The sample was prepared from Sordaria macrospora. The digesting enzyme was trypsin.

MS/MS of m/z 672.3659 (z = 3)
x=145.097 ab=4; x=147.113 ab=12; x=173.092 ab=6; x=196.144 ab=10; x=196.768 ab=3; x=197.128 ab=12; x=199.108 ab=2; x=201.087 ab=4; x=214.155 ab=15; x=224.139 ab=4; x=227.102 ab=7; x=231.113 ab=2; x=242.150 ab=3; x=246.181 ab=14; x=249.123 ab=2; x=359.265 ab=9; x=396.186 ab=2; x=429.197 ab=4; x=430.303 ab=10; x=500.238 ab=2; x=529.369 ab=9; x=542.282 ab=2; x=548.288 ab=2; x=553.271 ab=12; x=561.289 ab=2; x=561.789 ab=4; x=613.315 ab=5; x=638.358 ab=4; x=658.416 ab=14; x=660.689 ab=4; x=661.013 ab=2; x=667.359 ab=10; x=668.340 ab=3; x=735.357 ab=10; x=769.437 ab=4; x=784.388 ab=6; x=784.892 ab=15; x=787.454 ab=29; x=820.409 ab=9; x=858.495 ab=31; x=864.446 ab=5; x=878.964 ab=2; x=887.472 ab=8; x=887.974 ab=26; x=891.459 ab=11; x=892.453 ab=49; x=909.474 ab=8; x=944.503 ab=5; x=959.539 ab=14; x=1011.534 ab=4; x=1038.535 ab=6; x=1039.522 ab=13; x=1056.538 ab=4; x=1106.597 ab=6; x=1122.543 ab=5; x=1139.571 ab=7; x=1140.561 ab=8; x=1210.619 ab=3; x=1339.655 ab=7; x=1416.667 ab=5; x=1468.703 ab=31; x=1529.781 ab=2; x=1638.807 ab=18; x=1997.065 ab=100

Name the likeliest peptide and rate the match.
{"QLGDRLPEFTAEEVALVK": "near certain, 99%"}

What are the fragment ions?
147.113 y1 | 246.181 y2 | 359.265 y3 | 430.303 y4 | 529.369 y5 | 658.416 y6 | 787.454 y7 | 858.495 y8 | 959.539 y9 | 1106.597 y10 | 887.472 y16^2+ | 242.150 b2 | 909.474 b8 | 1056.538 b9 | 769.437 y7-18 | 878.964 y16-17^2+ | 224.139 b2-18 | 396.186 b4-18 | 553.271 b5-17 | 891.459 b8-18 | 892.453 b8-17 | 1038.535 b9-18 | 1039.522 b9-17 | 1139.571 b10-18 | 1140.561 b10-17 | 1210.619 b11-18 | 1339.655 b12-18 | 1468.703 b13-18 | 735.357 b13-17^2+ | 784.388 b14-18^2+ | 1638.807 b15-18 | 820.409 b15-17^2+ | 214.155 a2 | 145.097 int. TA-28 | 173.092 int. TA | 199.108 int. PE-28 | 201.087 int. AE | 227.102 int. PE | 231.113 int. FT-18 | 249.123 int. FT | 429.197 int. AEEV